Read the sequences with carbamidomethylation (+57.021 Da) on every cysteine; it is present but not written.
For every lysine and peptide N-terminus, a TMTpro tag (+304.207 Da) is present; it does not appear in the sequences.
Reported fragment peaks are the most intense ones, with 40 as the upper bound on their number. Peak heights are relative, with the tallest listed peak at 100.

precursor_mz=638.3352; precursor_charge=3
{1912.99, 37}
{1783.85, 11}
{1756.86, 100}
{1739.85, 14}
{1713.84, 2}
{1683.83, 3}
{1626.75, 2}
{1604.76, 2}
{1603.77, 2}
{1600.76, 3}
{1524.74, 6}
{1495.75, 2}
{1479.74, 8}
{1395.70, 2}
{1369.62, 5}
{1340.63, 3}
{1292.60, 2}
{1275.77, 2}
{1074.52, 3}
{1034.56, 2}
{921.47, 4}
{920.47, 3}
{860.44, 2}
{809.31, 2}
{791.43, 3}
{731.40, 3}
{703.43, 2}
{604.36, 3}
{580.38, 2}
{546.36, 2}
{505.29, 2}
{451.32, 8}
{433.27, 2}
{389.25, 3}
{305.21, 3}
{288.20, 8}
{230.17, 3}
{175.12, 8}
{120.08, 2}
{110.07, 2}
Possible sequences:
  EAVVQAEEAAAEITR and a sodium ion in place of a proton (+21.982 Da), position not fixed by the fragments (toss-up, 40%)
Neutral mass: 1911.984 Da
Interpreted peaks:
  175.12 y1
  389.25 y3
  731.40 y7
  860.44 y8
  1479.74 y14
  505.29 b2
  604.36 b3
  703.43 b4
  1395.70 b11
  1524.74 b12
  1292.60 y12-NH3
  1912.99 precursor
  305.21 tag ion

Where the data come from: Organism(s): Mus musculus. The sample: material: chondrocytes; extract: total protein (unenriched); fraction: 11. The proteins were cleaved with trypsin. The instrument was Orbitrap Fusion Lumos.